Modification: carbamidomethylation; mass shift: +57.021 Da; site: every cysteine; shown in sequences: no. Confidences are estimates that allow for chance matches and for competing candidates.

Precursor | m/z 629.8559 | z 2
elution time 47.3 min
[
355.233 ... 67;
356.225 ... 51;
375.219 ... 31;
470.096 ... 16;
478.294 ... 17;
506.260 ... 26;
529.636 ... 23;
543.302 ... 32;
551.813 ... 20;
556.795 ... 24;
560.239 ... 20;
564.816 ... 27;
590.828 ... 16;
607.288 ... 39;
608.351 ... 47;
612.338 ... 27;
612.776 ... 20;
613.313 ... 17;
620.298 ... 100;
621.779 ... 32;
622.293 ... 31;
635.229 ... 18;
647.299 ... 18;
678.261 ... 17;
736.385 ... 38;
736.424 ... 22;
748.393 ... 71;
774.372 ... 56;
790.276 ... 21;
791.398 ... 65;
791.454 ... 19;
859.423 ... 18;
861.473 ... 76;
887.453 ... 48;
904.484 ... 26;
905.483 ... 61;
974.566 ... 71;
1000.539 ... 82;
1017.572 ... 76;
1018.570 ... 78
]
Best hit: IQLIK[+43.0058]NMLDK
Certainty: 90%
PTMs: carbamylation on K5 | Molecular formula: C55H99N15O16S | Calculated monoisotopic mass: 1257.7115 Da | Explained intensity: 47% | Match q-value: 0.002 | Measured neutral mass: 1257.697 Da | Residues the ladder does not order: I1-Q2, L8-D9
Fragment matches: 355.233 [b3], 375.219 [y3], 506.260 [y4], 556.795 [b9 2+], 564.816 [y9-NH3 2+], 620.298 [y5], 736.424 [b6-NH3], 774.372 [y6-NH3], 791.398 [y6], 887.453 [y7-NH3], 904.484 [y7], 1000.539 [y8-NH3], 1017.572 [y8], 1018.570 [y8 13C]

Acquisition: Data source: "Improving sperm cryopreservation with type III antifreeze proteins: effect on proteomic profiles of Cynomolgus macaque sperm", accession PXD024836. Sample conditions: organism: Macaca fascicularis; material: sperm. Enzymatic digestion was performed using trypsin. The instrument in this experiment was timsTOF Pro.